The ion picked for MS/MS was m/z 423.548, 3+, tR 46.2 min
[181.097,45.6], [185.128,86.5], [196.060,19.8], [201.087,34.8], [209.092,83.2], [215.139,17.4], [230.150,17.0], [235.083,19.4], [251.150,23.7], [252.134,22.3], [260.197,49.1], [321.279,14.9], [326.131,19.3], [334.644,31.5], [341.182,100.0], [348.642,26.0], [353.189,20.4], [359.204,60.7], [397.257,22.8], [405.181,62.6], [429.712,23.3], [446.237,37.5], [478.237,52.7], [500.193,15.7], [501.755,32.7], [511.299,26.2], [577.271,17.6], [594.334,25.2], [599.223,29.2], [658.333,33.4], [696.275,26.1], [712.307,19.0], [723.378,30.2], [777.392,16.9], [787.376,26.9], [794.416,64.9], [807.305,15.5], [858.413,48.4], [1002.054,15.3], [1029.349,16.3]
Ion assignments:
185.128  b2
260.197  y2
397.257  y3
429.712  y7++
446.237  y8-CH4SO++
478.237  y8++
511.299  y4
594.334  y5-CH4SO
658.333  y5
696.275  PAEM[Oxidation]NH internal
723.378  y6-CH4SO
787.376  y6
794.416  y7-CH4SO
858.413  y7
Possible sequences:
- AIEPAEM[Oxidation]NHIK	0.99
Elemental formula: C54H89N15O18S | Explained intensity: 41% | Backbone bonds with an ion: 8 of 10 | Protein: magnesium chelatase (CT1955, H2VFJ5) | Position in protein: 1027-1037 | Species: Chlorobaculum tepidum | Measured neutral mass: 1267.622 Da | Order not fixed by the main ion series: A1-I2, I10-K11

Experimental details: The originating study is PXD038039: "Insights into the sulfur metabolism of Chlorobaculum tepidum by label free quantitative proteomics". The sample under study is from Chlorobaculum tepidum TLS. The sample: material: whole cell lysate; time: 20 hours post incubation. Peptides were generated by digestion with trypsin. Note that fragmentation was by HCD.